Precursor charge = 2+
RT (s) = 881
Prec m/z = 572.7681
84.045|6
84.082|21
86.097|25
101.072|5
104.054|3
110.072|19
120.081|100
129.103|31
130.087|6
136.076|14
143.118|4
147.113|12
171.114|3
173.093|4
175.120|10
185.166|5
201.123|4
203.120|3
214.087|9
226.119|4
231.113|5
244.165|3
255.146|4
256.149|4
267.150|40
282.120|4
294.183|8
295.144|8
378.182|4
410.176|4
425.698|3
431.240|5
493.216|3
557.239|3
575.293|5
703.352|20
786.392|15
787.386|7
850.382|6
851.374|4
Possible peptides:
* FFM[+15.9949]GAGSHFK, very high, 99%
Modifications: oxidation on M3
Error: +3.9 ppm
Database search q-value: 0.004
Protein's organism: Nitrospira moscoviensis
Cleavage: one end was not made by the enzyme
Residues whose order the peaks leave open: G4-A5, G6-S7
Ion assignments: 120.08 -> immonium F; 267.15 -> a2; 129.10 -> y1-18; 84.08 -> immonium K-17; 703.35 -> y7; 110.07 -> immonium H; 786.39 -> y8-64; 147.11 -> y1; 295.14 -> b2; 294.18 -> y2; 130.09 -> y1-17; 850.38 -> y8; 431.24 -> y3; 575.29 -> y5; 378.18 -> b3-64; 282.12 -> internal-GSH; 425.70 -> y8^2; 104.05 -> immonium M

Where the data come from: The sample under study is from Nitrospira moscoviensis. Digestion protease: trypsin. Instrument = Q Exactive.